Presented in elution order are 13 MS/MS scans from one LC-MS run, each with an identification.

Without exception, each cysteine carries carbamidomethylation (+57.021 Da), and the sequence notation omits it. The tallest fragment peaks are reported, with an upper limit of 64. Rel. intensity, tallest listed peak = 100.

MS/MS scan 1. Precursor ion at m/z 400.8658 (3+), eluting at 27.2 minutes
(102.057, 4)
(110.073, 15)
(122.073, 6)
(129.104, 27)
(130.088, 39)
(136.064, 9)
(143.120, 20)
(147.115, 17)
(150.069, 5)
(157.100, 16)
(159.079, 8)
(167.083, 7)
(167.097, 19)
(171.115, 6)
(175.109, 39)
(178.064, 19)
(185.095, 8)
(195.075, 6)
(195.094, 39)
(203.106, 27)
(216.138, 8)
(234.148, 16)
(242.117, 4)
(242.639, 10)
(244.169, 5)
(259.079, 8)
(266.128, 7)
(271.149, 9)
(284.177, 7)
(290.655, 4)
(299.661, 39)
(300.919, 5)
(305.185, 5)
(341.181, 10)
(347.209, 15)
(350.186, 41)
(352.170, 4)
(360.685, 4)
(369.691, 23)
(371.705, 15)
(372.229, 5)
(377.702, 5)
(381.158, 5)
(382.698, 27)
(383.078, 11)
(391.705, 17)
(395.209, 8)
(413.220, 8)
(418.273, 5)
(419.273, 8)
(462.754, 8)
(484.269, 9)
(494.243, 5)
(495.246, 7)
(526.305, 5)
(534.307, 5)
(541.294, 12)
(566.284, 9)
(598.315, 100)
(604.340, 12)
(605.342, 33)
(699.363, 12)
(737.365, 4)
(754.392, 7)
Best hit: EM[+15.9949]GINNIEHK
Confidence: 0.99
Formula: C49H81N15O18S; Calculated monoisotopic mass: 1199.5605 Da; Precursor error: +12.6 ppm; Residues the ladder does not order: E1-M2, G3-I4
Annotation: a1 = 102.057, imm. H = 110.073, y1-H2O = 129.104, y1-NH3 = 130.088, y1 = 147.115, b2-H2O = 259.079, y2 = 284.177, y6^2 = 377.702, y3-H2O = 395.209, y3 = 413.220, y8^2 = 462.754, y4 = 526.305, y6-NH3 = 737.365, y6 = 754.392

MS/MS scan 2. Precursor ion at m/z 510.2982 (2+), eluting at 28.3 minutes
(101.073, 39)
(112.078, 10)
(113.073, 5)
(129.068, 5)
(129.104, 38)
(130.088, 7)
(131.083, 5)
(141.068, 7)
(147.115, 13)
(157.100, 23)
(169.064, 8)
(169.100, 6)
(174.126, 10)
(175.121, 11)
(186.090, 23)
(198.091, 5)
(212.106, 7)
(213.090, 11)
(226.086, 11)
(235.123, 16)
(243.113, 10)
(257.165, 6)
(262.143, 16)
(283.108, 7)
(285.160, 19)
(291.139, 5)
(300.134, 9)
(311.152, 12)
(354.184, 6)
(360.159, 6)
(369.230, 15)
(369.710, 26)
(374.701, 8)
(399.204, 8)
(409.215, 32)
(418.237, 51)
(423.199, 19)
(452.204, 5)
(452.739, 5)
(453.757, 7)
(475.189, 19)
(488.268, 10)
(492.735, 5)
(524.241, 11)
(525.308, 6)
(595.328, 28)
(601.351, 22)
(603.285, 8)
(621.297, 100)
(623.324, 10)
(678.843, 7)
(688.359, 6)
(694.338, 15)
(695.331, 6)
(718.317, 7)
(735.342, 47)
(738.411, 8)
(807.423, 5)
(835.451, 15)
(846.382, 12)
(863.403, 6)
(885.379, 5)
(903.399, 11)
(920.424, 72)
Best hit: IAPHLNAAGR
Confidence: 0.90
Formula: C44H74N16O12; Calculated monoisotopic mass: 1018.5672 Da; Precursor error: +14.3 ppm; Residues the ladder does not order: N6-G9
Annotation: y1 = 175.121, y7^2 = 369.710, y8^2 = 418.237, y9^2 = 453.757, y5 = 488.268, y6 = 601.351, y7 = 738.411

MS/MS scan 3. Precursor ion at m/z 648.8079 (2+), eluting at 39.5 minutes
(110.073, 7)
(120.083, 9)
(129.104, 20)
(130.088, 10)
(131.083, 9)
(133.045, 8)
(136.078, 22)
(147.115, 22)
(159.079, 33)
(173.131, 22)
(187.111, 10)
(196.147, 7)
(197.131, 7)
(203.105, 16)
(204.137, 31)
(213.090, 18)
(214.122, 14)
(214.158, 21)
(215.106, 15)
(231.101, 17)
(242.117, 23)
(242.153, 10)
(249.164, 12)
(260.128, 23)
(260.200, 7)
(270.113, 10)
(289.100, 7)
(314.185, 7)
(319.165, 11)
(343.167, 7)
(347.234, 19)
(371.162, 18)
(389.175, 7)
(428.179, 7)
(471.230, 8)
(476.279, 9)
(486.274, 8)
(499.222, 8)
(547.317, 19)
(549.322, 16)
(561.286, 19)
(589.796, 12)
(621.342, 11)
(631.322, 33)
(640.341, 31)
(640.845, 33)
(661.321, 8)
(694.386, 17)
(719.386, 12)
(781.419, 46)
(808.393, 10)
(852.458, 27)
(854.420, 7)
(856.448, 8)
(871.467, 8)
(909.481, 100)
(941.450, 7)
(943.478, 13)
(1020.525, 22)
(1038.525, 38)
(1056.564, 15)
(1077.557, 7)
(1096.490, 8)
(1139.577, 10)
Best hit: SICQFDVANDK
Confidence: 0.90
Formula: C54H85N15O20S; Calculated monoisotopic mass: 1295.5816 Da; Precursor error: +15.1 ppm; Residues the ladder does not order: S1-I2, C3-Q4, D6-D10
Annotation: imm. F = 120.083, y1-NH3 = 130.088, y1 = 147.115, a2 = 173.131, y6 = 661.321, y7 = 808.393, y9 = 1096.490

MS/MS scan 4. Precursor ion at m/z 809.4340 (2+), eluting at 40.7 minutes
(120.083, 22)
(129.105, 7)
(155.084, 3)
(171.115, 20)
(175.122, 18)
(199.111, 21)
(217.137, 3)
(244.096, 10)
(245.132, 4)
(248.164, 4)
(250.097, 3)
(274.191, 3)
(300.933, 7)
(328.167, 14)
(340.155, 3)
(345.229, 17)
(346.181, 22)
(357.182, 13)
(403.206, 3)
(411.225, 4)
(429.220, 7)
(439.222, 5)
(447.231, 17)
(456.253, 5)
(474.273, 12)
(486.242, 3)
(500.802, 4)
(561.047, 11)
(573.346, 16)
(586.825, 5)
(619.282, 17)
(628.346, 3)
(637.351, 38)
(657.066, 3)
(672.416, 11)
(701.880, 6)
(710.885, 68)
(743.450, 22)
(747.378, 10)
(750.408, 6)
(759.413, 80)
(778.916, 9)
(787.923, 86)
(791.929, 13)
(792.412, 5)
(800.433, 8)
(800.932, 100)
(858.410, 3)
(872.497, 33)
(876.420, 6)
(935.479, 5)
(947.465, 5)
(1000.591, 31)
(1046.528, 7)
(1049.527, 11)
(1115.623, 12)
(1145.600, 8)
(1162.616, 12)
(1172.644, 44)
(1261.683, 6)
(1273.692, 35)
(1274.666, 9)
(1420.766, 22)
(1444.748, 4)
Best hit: QDIVLNTQEETVTK
Confidence: 0.90
Formula: C68H116N18O27; Calculated monoisotopic mass: 1616.8257 Da; Precursor error: +17.1 ppm; Residues the ladder does not order: Q1-D2, T7-V12, T13-K14
Annotation: y1-H2O = 129.105, b2 = 244.096, y2 = 248.164, b3-NH3 = 340.155, b3 = 357.182, b4-NH3 = 439.222, b4 = 456.253, parent-H2O^2 = 800.433, y8 = 935.479, y9 = 1049.527, y10 = 1162.616, y11 = 1261.683
Probable co-eluting peptide: TPFTGDKEAVVEAVR, 2+, precursor 809.93. Ions: y1 = 175.122, b2 = 199.111, y2 = 274.191, y3 = 345.229, b3 = 346.181, b4 = 447.231, y4 = 474.273, y5 = 573.346, b6 = 619.282, y6 = 672.416, y7 = 743.450, b7 = 747.378, y8 = 872.497, b8 = 876.420, b9 = 947.465, y9 = 1000.591, b10 = 1046.528, y10 = 1115.623, b11 = 1145.600, y11 = 1172.644, y12 = 1273.692, y13 = 1420.766, b14 = 1444.748

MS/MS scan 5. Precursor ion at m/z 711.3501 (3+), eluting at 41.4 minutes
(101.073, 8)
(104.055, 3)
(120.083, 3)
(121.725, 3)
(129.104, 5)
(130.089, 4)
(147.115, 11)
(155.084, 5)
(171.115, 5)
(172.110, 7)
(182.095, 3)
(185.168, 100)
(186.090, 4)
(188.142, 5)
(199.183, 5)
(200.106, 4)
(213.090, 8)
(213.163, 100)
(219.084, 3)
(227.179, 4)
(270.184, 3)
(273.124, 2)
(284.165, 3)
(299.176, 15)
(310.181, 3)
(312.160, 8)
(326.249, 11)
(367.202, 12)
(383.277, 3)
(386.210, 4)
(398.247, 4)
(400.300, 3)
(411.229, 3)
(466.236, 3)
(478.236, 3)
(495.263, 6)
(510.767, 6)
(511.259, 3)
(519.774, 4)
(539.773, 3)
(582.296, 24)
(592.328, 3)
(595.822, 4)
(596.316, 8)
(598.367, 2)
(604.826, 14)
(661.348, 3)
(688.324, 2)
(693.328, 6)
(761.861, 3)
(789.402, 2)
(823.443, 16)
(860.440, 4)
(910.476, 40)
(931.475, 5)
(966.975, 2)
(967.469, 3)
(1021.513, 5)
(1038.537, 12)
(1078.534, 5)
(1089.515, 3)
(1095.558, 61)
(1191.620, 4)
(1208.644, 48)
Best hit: QAPDVVFSNNEAAQEHFTK
Confidence: 0.90
Formula: C93H138N26O32; Calculated monoisotopic mass: 2130.9970 Da; Precursor error: +14.7 ppm; Residues the ladder does not order: Q1-A2, P3-V5, S8-E11, Q14-T18
Annotation: a1 = 101.073, imm. F = 120.083, y1-H2O = 129.104, y1-NH3 = 130.089, y1 = 147.115, a2 = 172.110, b2-H2O = 182.095, b2 = 200.106, b5 = 511.259, y12^2 = 688.324, y13^2 = 761.861, y6 = 789.402, y7 = 860.440, y8 = 931.475, y17^2 = 966.975, y17^2 M+1 = 967.469
Probable co-eluting peptide: VILGQSLQSQGYK, 2+, precursor 710.90. Ions: b2 = 213.163, y2 = 310.181, b3 = 326.249, y3 = 367.202, y4 = 495.263, y5 = 582.296, b6 = 598.367, y7 = 823.443, y8 = 910.476, y9 = 1038.537, y10 = 1095.558, y11 = 1208.644

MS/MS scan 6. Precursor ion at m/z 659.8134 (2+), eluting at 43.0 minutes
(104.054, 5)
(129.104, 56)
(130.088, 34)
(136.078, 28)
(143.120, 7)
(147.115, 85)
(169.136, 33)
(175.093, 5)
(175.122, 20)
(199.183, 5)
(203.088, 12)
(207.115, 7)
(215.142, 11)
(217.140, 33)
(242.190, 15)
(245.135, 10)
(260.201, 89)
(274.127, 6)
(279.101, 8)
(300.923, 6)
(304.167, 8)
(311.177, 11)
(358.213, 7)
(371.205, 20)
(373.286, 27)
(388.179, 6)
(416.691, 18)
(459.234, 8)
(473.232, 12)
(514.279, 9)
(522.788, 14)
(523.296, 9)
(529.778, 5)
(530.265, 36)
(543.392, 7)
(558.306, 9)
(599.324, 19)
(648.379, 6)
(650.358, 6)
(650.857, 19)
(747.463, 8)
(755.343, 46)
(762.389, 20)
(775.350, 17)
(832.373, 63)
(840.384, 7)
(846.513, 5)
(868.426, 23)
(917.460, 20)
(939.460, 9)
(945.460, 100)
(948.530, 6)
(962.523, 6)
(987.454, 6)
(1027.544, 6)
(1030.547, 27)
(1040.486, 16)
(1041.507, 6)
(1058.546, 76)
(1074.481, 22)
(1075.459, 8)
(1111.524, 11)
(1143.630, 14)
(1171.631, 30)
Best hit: LMSFDENTYAK
Confidence: 0.90
Formula: C58H87N13O20S; Calculated monoisotopic mass: 1317.5911 Da; Precursor error: +16.0 ppm; Residues the ladder does not order: L1-M2, D5-A10
Annotation: imm. M = 104.054, y1-H2O = 129.104, y1-NH3 = 130.088, imm. Y = 136.078, y1 = 147.115, a2 = 217.140, b2 = 245.135, y7 = 840.384, y8 = 987.454, y9 = 1074.481
Probable co-eluting peptide: RVDMSGEGIILK, 2+, precursor 659.37. Ions: y2 = 260.201, y3 = 373.286, y5 = 543.392, b7 = 775.350, b8 = 832.373, b9 = 945.460, b10 = 1058.546, b11 = 1171.631

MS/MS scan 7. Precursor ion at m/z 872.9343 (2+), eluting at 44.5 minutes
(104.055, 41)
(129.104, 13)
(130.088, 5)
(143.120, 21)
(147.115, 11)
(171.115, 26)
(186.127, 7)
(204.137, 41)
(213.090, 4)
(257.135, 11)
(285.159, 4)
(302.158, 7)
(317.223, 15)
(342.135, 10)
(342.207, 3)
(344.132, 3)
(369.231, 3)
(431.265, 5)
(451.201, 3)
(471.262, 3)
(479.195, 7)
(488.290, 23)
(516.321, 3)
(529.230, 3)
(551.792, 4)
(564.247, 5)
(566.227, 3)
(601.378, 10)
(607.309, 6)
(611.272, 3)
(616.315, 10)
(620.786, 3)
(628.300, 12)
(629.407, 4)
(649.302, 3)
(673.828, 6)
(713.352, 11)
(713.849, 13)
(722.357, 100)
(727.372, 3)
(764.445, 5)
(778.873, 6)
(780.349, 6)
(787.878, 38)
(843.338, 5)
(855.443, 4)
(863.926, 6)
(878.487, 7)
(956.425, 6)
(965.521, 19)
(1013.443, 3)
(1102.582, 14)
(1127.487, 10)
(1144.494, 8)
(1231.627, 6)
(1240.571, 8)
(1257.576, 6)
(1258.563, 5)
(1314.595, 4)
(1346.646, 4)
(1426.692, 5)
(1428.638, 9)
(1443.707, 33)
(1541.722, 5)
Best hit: GIMPDEHSNYLGNIGK
Confidence: 0.99
Formula: C75H117N21O25S; Calculated monoisotopic mass: 1743.8250 Da; Precursor error: +16.6 ppm; Residues the ladder does not order: G1-I2
Annotation: imm. M = 104.055, y1-H2O = 129.104, y1-NH3 = 130.088, a2 = 143.120, y1 = 147.115, b2 = 171.115, y2-H2O = 186.127, y2 = 204.137, int(PD) = 213.090, int(LGN) = 285.159, b3 = 302.158, y3 = 317.223, int(PDE) = 342.135, int(MPD) = 344.132, y4 = 431.265, y5-NH3 = 471.262, int(PDEH) = 479.195, y5 = 488.290, y10^2 = 551.792, int(PDEHS) = 566.227, y6 = 601.378, y11-H2O^2 = 607.309, y11^2 = 616.315, y12^2 = 673.828, y13-H2O^2 = 713.352, y13-NH3^2 = 713.849, y13^2 = 722.357, y7 = 764.445, y14-H2O^2 = 778.873, b7 = 780.349, y14^2 = 787.878, parent-H2O^2 = 863.926, y8 = 878.487, y9 = 965.521, y10 = 1102.582, b10 = 1144.494, y11 = 1231.627, b11 = 1257.576, b12 = 1314.595, y12 = 1346.646, y13-NH3 = 1426.692, b13 = 1428.638, y13 = 1443.707, b14 = 1541.722

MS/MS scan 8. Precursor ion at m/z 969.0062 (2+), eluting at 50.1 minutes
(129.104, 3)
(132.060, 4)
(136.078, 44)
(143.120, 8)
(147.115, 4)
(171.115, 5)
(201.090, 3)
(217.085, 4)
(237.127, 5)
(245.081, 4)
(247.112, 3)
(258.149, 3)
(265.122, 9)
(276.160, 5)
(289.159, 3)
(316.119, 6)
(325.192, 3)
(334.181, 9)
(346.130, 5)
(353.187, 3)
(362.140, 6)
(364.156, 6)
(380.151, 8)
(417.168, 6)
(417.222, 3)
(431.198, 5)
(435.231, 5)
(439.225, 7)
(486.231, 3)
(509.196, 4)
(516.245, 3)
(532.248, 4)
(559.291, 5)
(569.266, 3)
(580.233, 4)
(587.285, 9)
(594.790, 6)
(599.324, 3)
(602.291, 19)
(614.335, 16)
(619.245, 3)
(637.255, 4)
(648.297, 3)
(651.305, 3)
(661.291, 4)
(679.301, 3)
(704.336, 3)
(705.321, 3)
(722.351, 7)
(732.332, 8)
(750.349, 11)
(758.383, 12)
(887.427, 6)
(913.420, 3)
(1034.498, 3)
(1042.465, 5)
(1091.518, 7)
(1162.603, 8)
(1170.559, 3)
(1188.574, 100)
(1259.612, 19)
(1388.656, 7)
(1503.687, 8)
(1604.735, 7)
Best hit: AEYIGQIGNTYIPVNER
Confidence: 0.90
Formula: C86H133N23O28; Calculated monoisotopic mass: 1935.9690 Da; Precursor error: +14.9 ppm; Residues the ladder does not order: A1-E2, I4-I7, G8-I12, P13-R17
Annotation: imm. Y = 136.078, b2 = 201.090, b3 = 364.156, b5-H2O = 516.245, y5 = 614.335, y13-NH3^2 = 722.351, b7-NH3 = 758.383, y10 = 1162.603

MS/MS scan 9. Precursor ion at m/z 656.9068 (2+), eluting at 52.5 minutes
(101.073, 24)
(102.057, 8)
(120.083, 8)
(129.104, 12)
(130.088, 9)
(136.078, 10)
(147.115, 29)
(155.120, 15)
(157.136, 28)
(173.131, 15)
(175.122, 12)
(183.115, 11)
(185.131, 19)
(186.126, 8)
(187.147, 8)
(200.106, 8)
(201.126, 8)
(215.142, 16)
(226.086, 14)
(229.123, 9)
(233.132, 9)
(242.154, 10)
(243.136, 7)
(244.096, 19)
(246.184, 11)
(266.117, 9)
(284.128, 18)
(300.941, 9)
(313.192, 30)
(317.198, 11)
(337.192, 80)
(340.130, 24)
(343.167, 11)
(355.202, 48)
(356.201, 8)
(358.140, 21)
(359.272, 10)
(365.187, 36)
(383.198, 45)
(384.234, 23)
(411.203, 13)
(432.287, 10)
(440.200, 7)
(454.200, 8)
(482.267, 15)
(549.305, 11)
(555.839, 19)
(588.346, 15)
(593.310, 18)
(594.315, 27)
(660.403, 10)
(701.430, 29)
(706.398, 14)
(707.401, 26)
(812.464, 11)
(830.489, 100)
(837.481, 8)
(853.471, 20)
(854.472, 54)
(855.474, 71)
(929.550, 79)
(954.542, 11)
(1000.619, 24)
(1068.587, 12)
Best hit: ALQAVGLEVTAIK
Confidence: 0.99
Formula: C59H105N15O18; Calculated monoisotopic mass: 1311.7762 Da; Precursor error: +17.4 ppm; Residues the ladder does not order: A1-L2, V5-L7, E8-V9, T10-I12
Annotation: imm. Q = 101.073, imm. E = 102.057, y1-H2O = 129.104, y1-NH3 = 130.088, y1 = 147.115, a2 = 157.136, b2 = 185.131, b3 = 313.192, int(QAVG) = 356.201, b4 = 384.234, y4 = 432.287, y11-H2O^2 = 555.839, y6 = 660.403, y10 = 1000.619

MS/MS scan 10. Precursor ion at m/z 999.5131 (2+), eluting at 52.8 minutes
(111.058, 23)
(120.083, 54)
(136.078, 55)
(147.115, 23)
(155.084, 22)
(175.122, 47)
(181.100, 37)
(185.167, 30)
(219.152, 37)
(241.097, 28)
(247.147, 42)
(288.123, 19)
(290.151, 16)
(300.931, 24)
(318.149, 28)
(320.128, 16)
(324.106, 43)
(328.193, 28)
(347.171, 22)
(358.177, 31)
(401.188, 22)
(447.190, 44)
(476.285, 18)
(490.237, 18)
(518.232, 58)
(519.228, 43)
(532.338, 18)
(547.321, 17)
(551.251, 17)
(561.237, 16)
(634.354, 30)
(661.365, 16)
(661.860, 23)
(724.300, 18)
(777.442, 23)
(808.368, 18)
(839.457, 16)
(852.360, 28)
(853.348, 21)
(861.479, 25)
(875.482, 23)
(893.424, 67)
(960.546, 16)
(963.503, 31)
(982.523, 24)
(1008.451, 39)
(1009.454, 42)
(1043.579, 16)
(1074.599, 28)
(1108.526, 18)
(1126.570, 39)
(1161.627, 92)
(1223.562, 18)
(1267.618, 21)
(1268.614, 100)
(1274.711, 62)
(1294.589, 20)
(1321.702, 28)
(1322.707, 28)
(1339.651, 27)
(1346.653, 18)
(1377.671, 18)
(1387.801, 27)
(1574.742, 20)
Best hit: YCSEALLSNVNLSATEVK
Confidence: 0.90
Formula: C85H140N22O31S; Calculated monoisotopic mass: 1996.9776 Da; Precursor error: +17.1 ppm; Residues the ladder does not order: Y1-C2, S3-A5, N11-L12, A14-V17
Annotation: imm. Y = 136.078, y1 = 147.115, int(SEA) = 288.123, b2 = 324.106, y5 = 547.321, y6 = 634.354, b6 = 724.300, y8 = 861.479, y9 = 960.546, y10 = 1074.599, y11 = 1161.627, y12 = 1274.711, b12-H2O = 1346.653, y13 = 1387.801

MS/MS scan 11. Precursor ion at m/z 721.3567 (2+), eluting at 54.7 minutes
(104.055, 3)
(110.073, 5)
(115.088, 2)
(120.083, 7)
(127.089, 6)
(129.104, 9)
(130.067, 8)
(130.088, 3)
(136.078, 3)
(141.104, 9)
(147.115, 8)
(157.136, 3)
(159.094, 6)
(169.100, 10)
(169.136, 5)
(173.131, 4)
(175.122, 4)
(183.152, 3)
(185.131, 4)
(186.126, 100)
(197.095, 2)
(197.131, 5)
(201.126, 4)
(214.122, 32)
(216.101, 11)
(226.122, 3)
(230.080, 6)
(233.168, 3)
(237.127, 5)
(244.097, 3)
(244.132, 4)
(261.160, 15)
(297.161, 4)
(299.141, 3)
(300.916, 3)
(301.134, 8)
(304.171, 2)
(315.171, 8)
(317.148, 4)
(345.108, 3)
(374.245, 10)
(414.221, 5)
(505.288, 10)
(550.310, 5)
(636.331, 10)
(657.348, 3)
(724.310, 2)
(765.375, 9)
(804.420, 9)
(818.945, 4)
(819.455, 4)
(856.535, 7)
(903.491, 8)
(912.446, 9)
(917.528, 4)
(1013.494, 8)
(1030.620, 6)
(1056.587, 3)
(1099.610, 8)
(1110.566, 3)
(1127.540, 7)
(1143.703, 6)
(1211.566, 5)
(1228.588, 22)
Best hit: NVTNTFEMMLNK
Confidence: 0.99
Formula: C61H100N16O20S2; Calculated monoisotopic mass: 1440.6741 Da; Precursor error: +17.1 ppm; Residues the ladder does not order: N1-V2
Annotation: imm. M = 104.055, imm. F = 120.083, y1-H2O = 129.104, y1-NH3 = 130.088, y1 = 147.115, int(VT-CO) = 173.131, a2 = 186.126, b2-NH3 = 197.095, int(VT) = 201.126, b2 = 214.122, int(TN) = 216.101, y2-NH3 = 244.132, y2 = 261.160, b3-H2O = 297.161, int(TNT-H2O) = 299.141, b3 = 315.171, int(TNT) = 317.148, y3 = 374.245, y4 = 505.288, y5 = 636.331, y6 = 765.375, y7 = 912.446, y8 = 1013.494, y9 = 1127.540, y10-NH3 = 1211.566, y10 = 1228.588

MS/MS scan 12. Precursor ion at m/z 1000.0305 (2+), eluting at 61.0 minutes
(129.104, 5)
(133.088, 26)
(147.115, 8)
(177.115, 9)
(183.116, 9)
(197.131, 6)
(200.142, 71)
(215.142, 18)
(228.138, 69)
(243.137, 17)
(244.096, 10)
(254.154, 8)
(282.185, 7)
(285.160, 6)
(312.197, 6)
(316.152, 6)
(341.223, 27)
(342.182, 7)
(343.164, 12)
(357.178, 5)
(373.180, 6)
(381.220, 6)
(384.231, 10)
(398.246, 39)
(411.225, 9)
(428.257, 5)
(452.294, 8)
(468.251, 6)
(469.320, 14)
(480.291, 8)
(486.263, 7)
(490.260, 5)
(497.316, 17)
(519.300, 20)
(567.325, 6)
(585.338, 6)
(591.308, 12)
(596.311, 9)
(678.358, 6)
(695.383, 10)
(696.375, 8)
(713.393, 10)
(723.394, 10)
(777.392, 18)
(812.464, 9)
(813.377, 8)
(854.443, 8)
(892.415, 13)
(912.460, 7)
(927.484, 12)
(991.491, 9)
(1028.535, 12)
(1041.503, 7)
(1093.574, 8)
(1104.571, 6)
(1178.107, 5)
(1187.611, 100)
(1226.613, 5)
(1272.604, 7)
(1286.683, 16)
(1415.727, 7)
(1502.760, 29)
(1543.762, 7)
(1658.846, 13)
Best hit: NILGVSEVPVVDWTDVEK
Confidence: 0.90
Formula: C90H143N21O30; Calculated monoisotopic mass: 1998.0310 Da; Precursor error: +7.7 ppm; Residues the ladder does not order: N1-I2, P9-V10, D15-E17
Annotation: y1-H2O = 129.104, y1 = 147.115, int(VP) = 197.131, a2 = 200.142, b2 = 228.138, int(VSE) = 316.152, b3 = 341.223, int(GVSE) = 373.180, b4-NH3 = 381.220, b4 = 398.246, a5 = 469.320, b5-NH3 = 480.291, y4 = 490.260, b5 = 497.316, b6-NH3 = 567.325, y5 = 591.308, b7-H2O = 695.383, b7 = 713.393, y6 = 777.392, b8 = 812.464, y7 = 892.415, y8 = 991.491, y10 = 1187.611, y11 = 1286.683, y12 = 1415.727, y13 = 1502.760, y15 = 1658.846

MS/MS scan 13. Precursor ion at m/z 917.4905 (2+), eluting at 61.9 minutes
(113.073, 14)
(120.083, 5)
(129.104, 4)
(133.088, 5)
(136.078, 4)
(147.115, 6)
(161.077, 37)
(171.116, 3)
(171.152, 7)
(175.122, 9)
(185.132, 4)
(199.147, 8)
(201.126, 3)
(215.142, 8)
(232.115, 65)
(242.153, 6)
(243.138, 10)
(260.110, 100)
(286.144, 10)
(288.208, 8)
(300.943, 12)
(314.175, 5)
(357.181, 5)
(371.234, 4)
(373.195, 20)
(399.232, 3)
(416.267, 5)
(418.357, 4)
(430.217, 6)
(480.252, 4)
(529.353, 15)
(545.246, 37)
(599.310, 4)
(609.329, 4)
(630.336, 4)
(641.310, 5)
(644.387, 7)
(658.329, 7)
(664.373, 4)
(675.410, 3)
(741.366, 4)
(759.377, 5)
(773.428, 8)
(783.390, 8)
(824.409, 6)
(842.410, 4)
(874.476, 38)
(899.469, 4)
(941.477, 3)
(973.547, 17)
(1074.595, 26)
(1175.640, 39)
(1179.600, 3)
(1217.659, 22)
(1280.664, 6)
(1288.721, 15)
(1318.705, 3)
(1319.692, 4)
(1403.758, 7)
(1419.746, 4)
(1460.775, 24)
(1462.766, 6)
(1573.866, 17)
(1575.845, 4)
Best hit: LEATTTPEEVVALFDAK
Confidence: 0.90
Formula: C82H132N18O29; Calculated monoisotopic mass: 1832.9408 Da; Precursor error: +14.0 ppm; Residues the ladder does not order: L1-E2, P7-V11, A12-L13, F14-A16
Annotation: imm. F = 120.083, y1-H2O = 129.104, y1 = 147.115, y2-NH3 = 201.126, a2 = 215.142, b2 = 243.138, b3 = 314.175, y4 = 480.252, b6-H2O = 599.310, y11^2 = 609.329, y6 = 664.373, y9-H2O = 973.547, y11 = 1217.659, y12 = 1318.705, y13 = 1419.746

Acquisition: Conditions of this sample: material: bacterial cells; medium: meat simulation medium; time: exponential growth phase. Proteins were cut into peptides with trypsin. Run on Q Exactive HF-X, fragmented with HCD.